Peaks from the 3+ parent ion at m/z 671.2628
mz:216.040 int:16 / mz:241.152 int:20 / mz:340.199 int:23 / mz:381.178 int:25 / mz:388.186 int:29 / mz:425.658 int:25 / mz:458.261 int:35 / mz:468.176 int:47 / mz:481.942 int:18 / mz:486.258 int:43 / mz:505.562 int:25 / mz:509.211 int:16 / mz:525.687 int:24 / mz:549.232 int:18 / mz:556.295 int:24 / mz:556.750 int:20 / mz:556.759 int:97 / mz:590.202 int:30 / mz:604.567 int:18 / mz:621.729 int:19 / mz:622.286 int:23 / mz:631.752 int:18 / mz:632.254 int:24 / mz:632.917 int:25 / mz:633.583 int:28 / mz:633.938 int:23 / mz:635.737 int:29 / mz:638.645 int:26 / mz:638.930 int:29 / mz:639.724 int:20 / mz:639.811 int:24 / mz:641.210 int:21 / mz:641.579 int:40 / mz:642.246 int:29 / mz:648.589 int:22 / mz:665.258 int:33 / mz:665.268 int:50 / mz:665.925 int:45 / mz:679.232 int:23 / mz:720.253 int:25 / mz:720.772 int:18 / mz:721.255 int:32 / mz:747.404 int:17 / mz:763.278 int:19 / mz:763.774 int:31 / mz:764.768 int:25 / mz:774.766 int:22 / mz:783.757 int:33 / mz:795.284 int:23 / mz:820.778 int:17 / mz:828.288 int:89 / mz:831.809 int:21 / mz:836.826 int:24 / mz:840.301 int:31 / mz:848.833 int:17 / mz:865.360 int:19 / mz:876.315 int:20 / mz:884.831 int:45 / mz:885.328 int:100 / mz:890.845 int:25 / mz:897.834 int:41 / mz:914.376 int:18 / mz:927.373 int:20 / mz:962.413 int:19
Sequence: DKLESEMEDAY(ph)HEHQA
Probability correct: 0.99
Modifications: phosphorylation on Y11; Chemical formula: C80H119N22O35PS; Theoretical neutral mass: 2010.7667 Da; Precursor mass error: -0.0 ppm; Backbone bonds with an ion: 9 of 15; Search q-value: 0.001; From protein: Splicing factor, proline- and glutamine-rich (SFPQ, P23246); Taxon: Homo sapiens; Termini: one end was not made by the enzyme; Residues the ladder does not order: E6-M7, A10-H14, Q15-A16
Fragment assignments: [(458.261, "a(4)"), (468.176, "y(7)++"), (486.258, "b(4)"), (525.687, "y(8)++"), (590.202, "y(9)++"), (632.917, "y(15)+++"), (665.258, "parent-H2O+++"), (720.253, "y(11)++"), (763.774, "y(12)++"), (828.288, "y(13)++"), (876.315, "y(14)-NH3++"), (884.831, "y(14)++"), (897.834, "b(14)++"), (962.413, "b(8)")]

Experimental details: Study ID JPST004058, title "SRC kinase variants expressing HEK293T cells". Biological source: Homo sapiens. Sample conditions: strain: HEK293T; material: cell lysate; extract: TiO2 phosphopeptide enrichment. Proteins were cut into peptides with trypsin.